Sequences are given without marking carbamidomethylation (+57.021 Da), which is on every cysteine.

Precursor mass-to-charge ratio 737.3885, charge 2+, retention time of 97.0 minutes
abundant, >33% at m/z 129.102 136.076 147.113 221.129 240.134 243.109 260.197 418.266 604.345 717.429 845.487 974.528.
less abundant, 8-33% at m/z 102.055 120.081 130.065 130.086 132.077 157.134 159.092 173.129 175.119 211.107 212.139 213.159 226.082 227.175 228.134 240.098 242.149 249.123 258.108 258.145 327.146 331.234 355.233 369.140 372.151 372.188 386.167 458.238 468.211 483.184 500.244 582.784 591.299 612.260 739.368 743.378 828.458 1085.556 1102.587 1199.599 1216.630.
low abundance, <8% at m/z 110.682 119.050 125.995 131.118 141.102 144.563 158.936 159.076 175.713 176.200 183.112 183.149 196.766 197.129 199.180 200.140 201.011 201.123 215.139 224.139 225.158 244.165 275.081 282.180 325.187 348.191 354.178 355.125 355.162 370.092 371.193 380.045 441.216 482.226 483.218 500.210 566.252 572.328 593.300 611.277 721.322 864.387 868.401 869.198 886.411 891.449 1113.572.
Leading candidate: GSINQEQLWSALK
How sure: 0.99
Formula: C65H104N18O21; Bond coverage: 10 of 12; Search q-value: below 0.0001; Protein match: allantoinase (zgc:103559, A0A8P4GI96); Observed mass: 1472.762 Da; Stretches of unproven order: G1-I3
Assignments:
ion	m/z
E immonium	102.055
y1-H2O	129.102
y1-NH3	130.086
y1	147.113
int SA	159.076
W immonium	159.092
int SI-CO	173.129
int SI-H2O	183.112
int IN-CO	200.140
int SI	201.123
int IN	228.134
int QE-H2O	240.098
b3-H2O	240.134
int QL	242.149
int NQ	243.109
int QE	258.108
b3	258.145
y2	260.197
y3	331.234
b4-H2O	354.178
b4-NH3	355.162
int EQL	371.193
int NQE	372.151
b4	372.188
int QEQ	386.167
y4	418.266
int LWSA	458.238
b5-NH3	483.218
int NQEQ	500.210
b5	500.244
y5	604.345
b6-H2O	611.277
b6-NH3	612.260
y6	717.429
y7-NH3	828.458
y7	845.487
y8	974.528
y9-NH3	1085.556
y9	1102.587
y10-NH3	1199.599
y10	1216.630

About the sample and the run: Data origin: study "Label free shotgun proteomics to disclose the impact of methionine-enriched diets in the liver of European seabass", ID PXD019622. Taxon: Dicentrarchus labrax. Sample details: material: liver; time: 85 days of feeding. Protein digestion was performed with trypsin. The data come from Q Exactive.